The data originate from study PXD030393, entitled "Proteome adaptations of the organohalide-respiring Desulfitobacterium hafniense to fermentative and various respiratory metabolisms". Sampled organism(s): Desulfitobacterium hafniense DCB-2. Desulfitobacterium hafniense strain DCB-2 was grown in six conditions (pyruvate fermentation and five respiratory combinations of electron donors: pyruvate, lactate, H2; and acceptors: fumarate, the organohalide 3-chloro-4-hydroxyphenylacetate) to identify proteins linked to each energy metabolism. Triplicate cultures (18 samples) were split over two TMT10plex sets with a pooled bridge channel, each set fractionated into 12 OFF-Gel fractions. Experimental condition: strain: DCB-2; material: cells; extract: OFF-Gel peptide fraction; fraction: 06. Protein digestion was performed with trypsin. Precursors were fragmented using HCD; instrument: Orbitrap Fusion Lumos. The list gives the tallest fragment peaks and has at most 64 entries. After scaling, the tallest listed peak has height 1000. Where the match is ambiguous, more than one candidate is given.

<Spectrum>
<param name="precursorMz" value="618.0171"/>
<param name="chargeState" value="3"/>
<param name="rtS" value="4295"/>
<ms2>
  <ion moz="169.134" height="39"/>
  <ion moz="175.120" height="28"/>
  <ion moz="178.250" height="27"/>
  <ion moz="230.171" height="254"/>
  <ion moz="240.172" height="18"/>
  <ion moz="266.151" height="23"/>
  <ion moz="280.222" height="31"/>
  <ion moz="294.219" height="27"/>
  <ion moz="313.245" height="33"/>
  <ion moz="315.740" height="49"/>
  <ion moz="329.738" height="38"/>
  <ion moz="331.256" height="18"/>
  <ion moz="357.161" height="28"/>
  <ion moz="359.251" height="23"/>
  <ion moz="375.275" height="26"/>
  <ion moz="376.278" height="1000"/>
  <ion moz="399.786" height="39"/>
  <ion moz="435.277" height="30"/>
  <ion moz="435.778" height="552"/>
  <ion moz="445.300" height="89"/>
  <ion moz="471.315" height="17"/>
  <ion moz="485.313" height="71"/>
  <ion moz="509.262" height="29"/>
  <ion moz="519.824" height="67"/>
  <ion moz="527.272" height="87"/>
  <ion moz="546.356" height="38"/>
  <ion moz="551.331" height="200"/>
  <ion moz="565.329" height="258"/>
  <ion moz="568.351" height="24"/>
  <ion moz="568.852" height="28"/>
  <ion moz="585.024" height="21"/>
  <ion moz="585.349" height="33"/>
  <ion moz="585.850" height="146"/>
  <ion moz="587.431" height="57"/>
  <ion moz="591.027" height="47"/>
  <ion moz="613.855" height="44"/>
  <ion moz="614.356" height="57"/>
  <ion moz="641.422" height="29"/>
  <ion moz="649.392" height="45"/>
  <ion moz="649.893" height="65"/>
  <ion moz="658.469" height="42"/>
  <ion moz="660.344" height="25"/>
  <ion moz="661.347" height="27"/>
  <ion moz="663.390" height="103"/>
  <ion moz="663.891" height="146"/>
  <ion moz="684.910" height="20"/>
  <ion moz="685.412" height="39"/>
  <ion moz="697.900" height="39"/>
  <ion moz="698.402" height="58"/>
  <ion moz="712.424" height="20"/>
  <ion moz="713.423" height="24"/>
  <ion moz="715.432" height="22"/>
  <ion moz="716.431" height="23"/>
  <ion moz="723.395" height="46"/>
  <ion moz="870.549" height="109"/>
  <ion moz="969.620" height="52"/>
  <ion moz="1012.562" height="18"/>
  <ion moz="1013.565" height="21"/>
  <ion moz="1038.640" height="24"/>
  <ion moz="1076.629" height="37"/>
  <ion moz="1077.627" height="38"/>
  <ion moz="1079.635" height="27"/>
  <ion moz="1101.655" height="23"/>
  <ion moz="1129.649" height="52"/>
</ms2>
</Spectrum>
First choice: [TMT6plex]-K[TMT6plex]APDVC[Carbamidomethyl]PVC[Trioxidation]K[TMT6plex], probability 90%
Formula: C71[13C]12H141N16[15N]3O23S2; Error: +5.0 ppm; Matched intensity: 65%; Cleavages seen: 8 of 9; Source protein: Rubrerythrin (Dhaf_2235, B8FSQ7); Taxon: Desulfitobacterium hafniense; Measured neutral mass: 1851.029 Da
Peak labels: 230.17 (cleaved tag), 294.22 (b1(2+)), 329.74 (b2(2+)), 357.16 (internal VC[Carbamidomethyl]P), 359.25 (y1-NH3), 376.28 (y1), 435.78 (b4(2+)), 485.31 (b5(2+)), 509.26 (y2-H2O), 527.27 (y2), 565.33 (b6(2+)), 587.43 (b1), 613.86 (b7(2+)), 614.36 (b7(2+) 13C), 658.47 (b2), 663.39 (b8(2+)), 663.89 (b8(2+) 13C), 723.40 (y4), 870.55 (b4), 969.62 (b5), 1101.66 (a6), 1129.65 (b6)